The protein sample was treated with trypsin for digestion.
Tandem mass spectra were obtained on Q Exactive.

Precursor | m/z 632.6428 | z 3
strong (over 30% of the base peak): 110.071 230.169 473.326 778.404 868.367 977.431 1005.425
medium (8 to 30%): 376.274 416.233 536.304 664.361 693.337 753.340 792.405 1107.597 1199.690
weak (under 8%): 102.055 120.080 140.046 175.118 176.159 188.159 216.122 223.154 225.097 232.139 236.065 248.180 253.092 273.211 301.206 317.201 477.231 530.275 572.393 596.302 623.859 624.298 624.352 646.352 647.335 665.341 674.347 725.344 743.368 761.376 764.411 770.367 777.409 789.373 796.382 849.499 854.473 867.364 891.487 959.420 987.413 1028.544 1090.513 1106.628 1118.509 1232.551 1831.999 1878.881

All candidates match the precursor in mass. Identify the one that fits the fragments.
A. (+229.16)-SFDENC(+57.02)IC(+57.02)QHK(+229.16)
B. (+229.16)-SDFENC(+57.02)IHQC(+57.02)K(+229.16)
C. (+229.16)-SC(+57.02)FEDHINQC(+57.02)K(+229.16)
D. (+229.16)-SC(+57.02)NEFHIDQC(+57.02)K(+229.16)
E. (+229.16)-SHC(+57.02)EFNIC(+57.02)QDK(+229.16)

C

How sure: 0.99
Peak assignments: [(110.071, "H immonium"), (868.367, "b5+"), (230.169, "intact tag"), (1005.425, "b6+"), (778.404, "y4+"), (977.431, "a6+"), (536.304, "y2+"), (376.274, "y1+"), (753.340, "b4+"), (664.361, "y3+"), (891.487, "y5+"), (761.376, "y4-NH3+"), (225.097, "int DH-CO"), (987.413, "b6-H2O+"), (477.231, "b2+"), (624.298, "b3+"), (647.335, "y3-NH3+"), (120.080, "F immonium"), (253.092, "int DH"), (1232.551, "b8+"), (646.352, "y3-H2O+"), (317.201, "b1+"), (725.344, "a4+"), (596.302, "a3+"), (1118.509, "b7+"), (1028.544, "y6+"), (1090.513, "a7+"), (102.055, "E immonium")]